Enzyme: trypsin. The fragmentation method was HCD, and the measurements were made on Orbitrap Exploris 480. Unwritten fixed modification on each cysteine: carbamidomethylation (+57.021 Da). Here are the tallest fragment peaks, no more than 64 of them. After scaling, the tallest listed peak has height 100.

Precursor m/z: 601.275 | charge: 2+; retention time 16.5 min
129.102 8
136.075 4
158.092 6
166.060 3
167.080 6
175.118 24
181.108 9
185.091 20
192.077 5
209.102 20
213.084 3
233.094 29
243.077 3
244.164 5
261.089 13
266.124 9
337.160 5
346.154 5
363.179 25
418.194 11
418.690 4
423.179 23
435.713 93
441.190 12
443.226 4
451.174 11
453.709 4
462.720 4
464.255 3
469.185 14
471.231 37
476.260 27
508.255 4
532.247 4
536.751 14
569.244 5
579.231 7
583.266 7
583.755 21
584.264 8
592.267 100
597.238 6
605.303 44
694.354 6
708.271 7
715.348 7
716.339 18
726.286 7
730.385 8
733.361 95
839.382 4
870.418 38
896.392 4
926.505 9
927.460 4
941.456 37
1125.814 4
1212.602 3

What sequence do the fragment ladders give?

Precursor m/z 601.275 at 2+ works out to 1200.535 Da neutral mass.

Stepping through the y ions from the C-terminus, beginning from water plus a proton (19.018):
y1 175.118: +156.100 = R
y3 363.179: +188.061 = a gap (could be G + M, or S + T, in either order)
y4 476.260: +113.081 = L/I
y5 605.303: +129.043 = E
y6 733.361: +128.058 = Q
y7 870.418: +137.057 = H
y8 941.456: +71.038 = A
Last y ion to whole peptide (MH+): 260.09 = a gap (could be E + M, in either order)

With a proton (1.007) as the starting point, the b ladder from the N-terminus reads:
b2 261.089: +260.082 = a gap (could be E + M, in either order)
b4 469.185: +208.096 = a gap (could be A + H, in either order)
b5 597.238: +128.053 = Q
b6 726.286: +129.048 = E
b8 896.392: +170.106 = a gap (could be A + V, or G + L/I, in either order)
From the final b ion to the full peptide (MH+, water subtracted): 287.14 = a gap (could be M + R, or T + W, in either order)

Across the two ladders, b 896.392 to the complement of y 363.179: 57.02 = G
Across the two ladders, b 896.392 to the complement of y 175.118: 131.04 = M

That gives [gap 260.082]AHQELGMR; these steps do not settle the rest. L is written for L/I.

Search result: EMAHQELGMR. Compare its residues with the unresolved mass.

The gap of 260.082 is EM, calculated 260.083.
Calculated mass 1200.538 Da; observed 1200.535 Da.

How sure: secure
Labelled peaks: 592.267 (prec-H2O++) | 733.361 (y(6)) | 435.713 (y(7)++) | 605.303 (y(5)) | 870.418 (y(7)) | 471.231 (y(8)++) | 941.456 (y(8)) | 233.094 (a(2)) | 476.260 (y(4)) | 363.179 (y(3)) | 175.118 (y(1)) | 209.102 (AH internal) | 716.339 (y(6)-NH3) | 536.751 (y(9)++) | 469.185 (b(4)) | 261.089 (b(2)) | 441.190 (a(4)) | 451.174 (b(4)-H2O) | 181.108 (AH-CO internal) | 266.124 (HQ internal) | 715.348 (y(6)-H2O) | 579.231 (b(5)-H2O) | 726.286 (b(6)) | 708.271 (b(6)-H2O) | 597.238 (b(5)) | 158.092 (y(1)-NH3) | 346.154 (y(3)-NH3) | 337.160 (AHQ internal) | 569.244 (a(5)) | 462.720 (y(8)-NH3++) | 896.392 (b(8)) | 243.077 (b(2)-H2O)